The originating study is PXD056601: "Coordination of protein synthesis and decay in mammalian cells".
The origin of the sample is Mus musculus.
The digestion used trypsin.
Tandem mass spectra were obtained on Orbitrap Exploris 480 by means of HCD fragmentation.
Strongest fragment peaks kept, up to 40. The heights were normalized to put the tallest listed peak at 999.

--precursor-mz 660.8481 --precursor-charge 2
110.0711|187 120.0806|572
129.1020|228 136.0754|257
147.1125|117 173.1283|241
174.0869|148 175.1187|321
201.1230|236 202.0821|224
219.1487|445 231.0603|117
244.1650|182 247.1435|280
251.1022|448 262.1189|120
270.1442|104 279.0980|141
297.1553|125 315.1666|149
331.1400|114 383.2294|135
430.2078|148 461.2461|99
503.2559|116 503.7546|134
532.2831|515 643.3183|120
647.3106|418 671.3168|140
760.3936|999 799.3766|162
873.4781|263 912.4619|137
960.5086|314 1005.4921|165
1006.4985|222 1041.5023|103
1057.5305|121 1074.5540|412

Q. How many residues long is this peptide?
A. 12 residues long.

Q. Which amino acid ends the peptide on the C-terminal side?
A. R = arginine.

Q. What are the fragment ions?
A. y1 +R (175.1187), y4 +SAQ (461.2461), y5 +A (532.2831), y6 +D (647.3106), y7 +I (760.3936), y8 +I (873.4781), y9 +S (960.5086), y10 +N (1074.5540), b2 +VF (247.1435), y10-NH3 (1057.5305), b4-H2O (430.2078), a2 (219.1487), int(SI-CO) (173.1283), int(NS-CO) (174.0869), int(SI) (201.1230), int(NS) (202.0821), int(FN) (262.1189), int(NSI-H2O) (297.1553), int(NSI) (315.1666), Imm-F (120.0806)

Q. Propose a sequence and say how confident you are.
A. VFNSIIDASAQR
Match confidence: 99%
Next best: none

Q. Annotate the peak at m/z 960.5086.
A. At m/z 960.5086 the ion is y9, which denotes the last 9 residues (SIIDASAQR), charge 1+.

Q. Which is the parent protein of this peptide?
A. Exportin-6 (Xpo6, Q924Z6), residues 702 to 713.

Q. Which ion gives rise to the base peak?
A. The peak at m/z 760.3936 is the ion y7, which here means the last 7 residues (IDASAQR), charge 1+.

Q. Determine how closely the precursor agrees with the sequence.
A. m/z calculated: 660.8490. Resulting error: -1.3 ppm.